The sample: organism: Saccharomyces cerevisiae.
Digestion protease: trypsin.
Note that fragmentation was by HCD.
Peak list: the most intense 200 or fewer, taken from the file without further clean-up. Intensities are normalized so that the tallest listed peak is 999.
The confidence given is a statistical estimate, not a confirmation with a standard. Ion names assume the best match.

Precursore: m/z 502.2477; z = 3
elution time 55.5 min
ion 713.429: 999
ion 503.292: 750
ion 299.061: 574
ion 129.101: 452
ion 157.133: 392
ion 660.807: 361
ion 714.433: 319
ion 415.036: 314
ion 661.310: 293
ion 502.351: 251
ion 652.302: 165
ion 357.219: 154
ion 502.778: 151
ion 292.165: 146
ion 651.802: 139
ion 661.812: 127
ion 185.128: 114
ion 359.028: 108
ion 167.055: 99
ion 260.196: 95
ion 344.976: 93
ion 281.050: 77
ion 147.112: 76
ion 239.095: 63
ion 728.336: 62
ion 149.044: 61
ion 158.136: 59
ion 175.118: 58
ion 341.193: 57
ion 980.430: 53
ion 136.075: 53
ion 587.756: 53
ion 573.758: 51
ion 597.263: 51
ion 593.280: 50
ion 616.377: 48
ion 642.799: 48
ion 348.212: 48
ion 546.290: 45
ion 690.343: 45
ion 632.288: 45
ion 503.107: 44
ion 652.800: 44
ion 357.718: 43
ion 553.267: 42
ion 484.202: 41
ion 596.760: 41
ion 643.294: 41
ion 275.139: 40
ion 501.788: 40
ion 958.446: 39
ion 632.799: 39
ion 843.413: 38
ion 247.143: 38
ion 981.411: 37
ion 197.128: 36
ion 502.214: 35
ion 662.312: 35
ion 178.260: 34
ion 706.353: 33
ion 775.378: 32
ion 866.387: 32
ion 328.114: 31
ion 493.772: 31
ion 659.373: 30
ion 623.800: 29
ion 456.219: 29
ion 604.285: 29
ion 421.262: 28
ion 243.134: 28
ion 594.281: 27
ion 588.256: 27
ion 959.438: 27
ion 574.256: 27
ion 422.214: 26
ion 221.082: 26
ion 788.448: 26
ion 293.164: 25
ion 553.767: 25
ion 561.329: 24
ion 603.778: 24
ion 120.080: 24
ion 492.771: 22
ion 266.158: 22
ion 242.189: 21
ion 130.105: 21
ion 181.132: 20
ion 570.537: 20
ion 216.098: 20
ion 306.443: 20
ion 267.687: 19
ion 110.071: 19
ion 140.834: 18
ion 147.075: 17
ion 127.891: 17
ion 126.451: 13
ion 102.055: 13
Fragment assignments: [(147.112, "y1 +K"), (341.193, "y3 +GH"), (456.219, "y4 +D"), (593.280, "y5 +H"), (706.353, "y6 +I"), (843.413, "y7 +H"), (422.214, "y7++"), (958.446, "y8 +D"), (553.267, "y9++ +F"), (603.778, "y10++ +T"), (632.288, "y11++ +G"), (660.807, "y12++ +G"), (185.128, "b2 +AL"), (129.101, "y1-H2O"), (266.158, "y2-H2O"), (651.802, "y12-H2O++"), (652.302, "y12-NH3++"), (157.133, "a2"), (216.098, "internal-GGT"), (110.071, "imm. H"), (120.080, "imm. F"), (130.105, "y1-H2O iso1"), (158.136, "a2 iso1"), (553.767, "y9++ iso1"), (594.281, "y5 iso1"), (604.285, "y10++ iso1"), (652.800, "y12-NH3++ iso1"), (661.310, "y12++ iso1"), (661.812, "y12++ iso2"), (662.312, "y12++ iso3")]
Putative peptide: ALGGTFDHIHDGHK (prob. 0.99)
Mods: none; Calculated mass: 1503.7219 Da; Bonds covered: 11 of 13; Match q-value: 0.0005; Order not fixed by the main ion series: A1-L2, G12-H13